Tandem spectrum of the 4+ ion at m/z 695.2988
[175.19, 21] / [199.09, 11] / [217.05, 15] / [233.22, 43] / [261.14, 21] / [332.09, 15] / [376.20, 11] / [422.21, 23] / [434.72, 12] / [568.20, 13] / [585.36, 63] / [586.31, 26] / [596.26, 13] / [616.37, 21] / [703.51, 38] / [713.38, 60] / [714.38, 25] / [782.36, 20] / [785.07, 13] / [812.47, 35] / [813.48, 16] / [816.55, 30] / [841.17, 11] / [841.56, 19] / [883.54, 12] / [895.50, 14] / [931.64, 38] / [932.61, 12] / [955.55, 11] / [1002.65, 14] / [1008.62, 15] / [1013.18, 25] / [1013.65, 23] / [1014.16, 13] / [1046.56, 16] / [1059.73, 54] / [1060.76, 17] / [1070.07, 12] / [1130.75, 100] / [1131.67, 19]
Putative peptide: [+57.0215]-GNDDHWIIDTDYETYAVQYSC[+57.0215]R 40%; GNDDH[+57.0215]WIIDTDYETYAVQYSC[+57.0215]R 25%
Localization is not certain.
Precursor neutral mass: 2777.166 Da
Fragment assignments, assuming the first:
175.19  y1
422.21  y3
585.36  y4
713.38  y5
812.47  y6
883.54  y7
1046.56  y8
596.26  b5
782.36  b6
895.50  b7
1008.62  b8
816.55  b13²⁺
568.20  y4-NH3 or a5
586.31  y4+i
714.38  y5+i
813.48  y6+i

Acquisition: The protease here was trypsin. Fragmentation technique: HCD. Fragment tolerance: 0.5 m/z.